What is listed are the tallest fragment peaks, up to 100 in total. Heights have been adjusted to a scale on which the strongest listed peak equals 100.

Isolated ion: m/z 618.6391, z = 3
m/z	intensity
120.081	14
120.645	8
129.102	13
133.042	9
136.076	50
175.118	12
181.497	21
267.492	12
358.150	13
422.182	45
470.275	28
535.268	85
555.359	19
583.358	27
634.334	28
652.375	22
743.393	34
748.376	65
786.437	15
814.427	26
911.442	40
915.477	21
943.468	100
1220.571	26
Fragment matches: y1 175.118, y3 422.182, y4 535.268, y5 634.334, y6 748.376, y7 911.442, b4 470.275, b5 583.358, b6 743.393, b7 814.427, b8 943.468, b10 1220.571, a5 555.359, a8 915.477, Imm-C(cam) 133.042, Imm-Y 136.076
Proposed peptide: RLEALC[Carbamidomethyl]AEYNVLSC[Carbamidomethyl]R [0.99]
Precursor error: +1.7 ppm | Intensity explained: 84% | Cleavages seen: 10 of 14 | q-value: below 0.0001 | Organism: Toxoplasma gondii | Measured neutral mass: 1852.895 Da | Order taken from the database: R1-A4, S13-C14

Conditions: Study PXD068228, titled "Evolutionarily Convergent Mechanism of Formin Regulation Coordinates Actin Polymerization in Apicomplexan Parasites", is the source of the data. The origin of the sample is Toxoplasma gondii ME49. Sample details: strain: ME49; extract: in-gel tryptic digest. Cleaved with trypsin. Which instrument? Orbitrap Eclipse.